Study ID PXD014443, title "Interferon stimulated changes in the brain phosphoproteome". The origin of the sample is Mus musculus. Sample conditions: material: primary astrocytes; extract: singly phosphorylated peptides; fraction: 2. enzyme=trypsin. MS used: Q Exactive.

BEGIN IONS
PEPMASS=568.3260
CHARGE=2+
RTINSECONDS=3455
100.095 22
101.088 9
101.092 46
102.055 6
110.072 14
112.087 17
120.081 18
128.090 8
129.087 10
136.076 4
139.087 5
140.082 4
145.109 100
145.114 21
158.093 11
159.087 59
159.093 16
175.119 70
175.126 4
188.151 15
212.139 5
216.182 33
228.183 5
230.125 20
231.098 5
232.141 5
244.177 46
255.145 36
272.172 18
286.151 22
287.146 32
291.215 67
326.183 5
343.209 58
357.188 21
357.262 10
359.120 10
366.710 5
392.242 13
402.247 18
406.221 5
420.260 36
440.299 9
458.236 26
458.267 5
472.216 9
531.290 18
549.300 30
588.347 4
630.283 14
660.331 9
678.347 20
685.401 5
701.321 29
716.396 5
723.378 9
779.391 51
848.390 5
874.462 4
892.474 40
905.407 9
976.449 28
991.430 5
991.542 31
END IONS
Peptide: (itraq4)-VITEEEK(itraq4)
Match probability: 95%
Runners-up: -
Elemental formula: C44[13C]6H86N10[15N]2O17
Theoretical neutral mass: 1134.6376 Da
Precursor error: -0.1 ppm
Intensity explained: 39%
Bonds covered: 6 of 6
Stretches of unproven order: none
Ions assigned:
  102.055 Imm-E
  145.109 tag ion
  216.182 a1
  244.177 b1
  291.215 y1
  357.262 b2
  402.247 y2-H2O
  420.260 y2
  440.299 b3-H2O
  531.290 y3-H2O
  549.300 y3
  660.331 y4-H2O
  678.347 y4
  716.396 b5
  779.391 y5
  874.462 y6-H2O
  892.474 y6